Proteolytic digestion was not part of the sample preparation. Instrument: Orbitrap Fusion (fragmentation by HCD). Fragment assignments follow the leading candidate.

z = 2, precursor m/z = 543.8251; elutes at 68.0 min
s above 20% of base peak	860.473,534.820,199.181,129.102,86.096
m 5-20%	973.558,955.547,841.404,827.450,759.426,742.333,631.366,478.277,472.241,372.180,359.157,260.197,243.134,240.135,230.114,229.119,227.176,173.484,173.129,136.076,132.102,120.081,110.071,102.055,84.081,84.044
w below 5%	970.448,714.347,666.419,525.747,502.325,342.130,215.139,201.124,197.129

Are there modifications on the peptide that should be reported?
No reportable modification.

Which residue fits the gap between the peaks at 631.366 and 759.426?
Between the peaks lies a gap of 128.060, matching glutamine (Q), for which the residue mass is 128.059.

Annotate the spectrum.
84.044 immonium E-18 | 84.081 immonium K-17 | 86.096 immonium L/I | 102.055 immonium E | 132.102 y1 | 197.129 internal-LT-18 | 199.181 a2 | 215.139 internal-LT | 227.176 b2 | 230.114 internal-TQ | 243.134 internal-EL | 260.197 y2 | 359.157 internal-TQE | 372.180 internal-ELE | 472.241 internal-LTQE | 478.277 b8^2+ | 502.325 y4 | 534.820 prec-18^2+ | 631.366 y5 | 759.426 y6 | 827.450 b7 | 860.473 y7 | 955.547 b8 | 973.558 y8

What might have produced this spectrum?
1. ILTQELEKL	firm

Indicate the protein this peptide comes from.
Pericentrin (PCNT, O95613), residues 1011 to 1019.

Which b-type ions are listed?
b2, b7 and b8.